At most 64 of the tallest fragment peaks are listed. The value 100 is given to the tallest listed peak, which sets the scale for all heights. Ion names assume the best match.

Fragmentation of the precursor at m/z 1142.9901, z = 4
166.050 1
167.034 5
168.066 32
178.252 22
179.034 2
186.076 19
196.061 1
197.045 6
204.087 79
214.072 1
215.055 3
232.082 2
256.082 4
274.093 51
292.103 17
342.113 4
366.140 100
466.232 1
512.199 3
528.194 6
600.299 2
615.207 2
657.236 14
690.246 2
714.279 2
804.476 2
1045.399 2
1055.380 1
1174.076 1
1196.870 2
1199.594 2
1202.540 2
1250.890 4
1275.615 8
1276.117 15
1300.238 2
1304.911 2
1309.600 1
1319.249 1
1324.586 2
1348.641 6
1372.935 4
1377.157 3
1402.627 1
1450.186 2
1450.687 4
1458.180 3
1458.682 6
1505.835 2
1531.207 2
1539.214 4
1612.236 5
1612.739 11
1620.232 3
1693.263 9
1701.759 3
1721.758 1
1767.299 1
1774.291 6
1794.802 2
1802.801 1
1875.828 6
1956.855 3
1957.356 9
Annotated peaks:
- HexNAc-2H2O, 168.066
- HexNAc-H2O, 186.076
- HexNAc, 204.087
- NeuAc-H2O, 274.093
- NeuAc, 292.103
- y2, 342.113
- HexHexNAc, 366.140
- HexHexNAcFuc, 512.199
- Hex2HexNAc, 528.194
- y5, 615.207
- HexHexNAcNeuAc, 657.236
- y6, 714.279
- b8, 804.476
- y9, 1045.399
- Y0(2+), 1174.076
- Y1(2+), 1275.615
- Y1(2+) isotope, 1276.117
- Y1+Fuc(2+), 1348.641
- Y2(2+), 1377.157
- Y2+Fuc(2+), 1450.186
- Y2+Fuc(2+) isotope, 1450.687
- Y3(2+), 1458.180
- Y3(2+) isotope, 1458.682
- Y4(2+), 1539.214
- Y5(2+), 1620.232
Candidates: {"LAGKPTHVN[Glycan:HexNAc4Hex6Fuc1NeuAc1]VSVVMAEVDGTC[Carbamidomethyl]Y": 0.90}
Modified residues: an N-glycan of composition HexNAc4Hex6Fuc1NeuAc1 on N9 and carbamidomethylation on C21 | Elemental formula: C186H302N32O95S2 | Calculated mass: 4567.9226 Da | Error: +1.9 ppm | Explained intensity: 74% | Source protein: Isoform 1 of Immunoglobulin heavy constant alpha 1 (IGHA1, P01876-1) | Order not fixed by the main ion series: L1-V8, N9-V13, M14-E16, D18-T20, C21-Y22

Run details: Source species: Homo sapiens. The digesting enzyme was trypsin. Spectra from Orbitrap Fusion Lumos, fragmentation method HCD.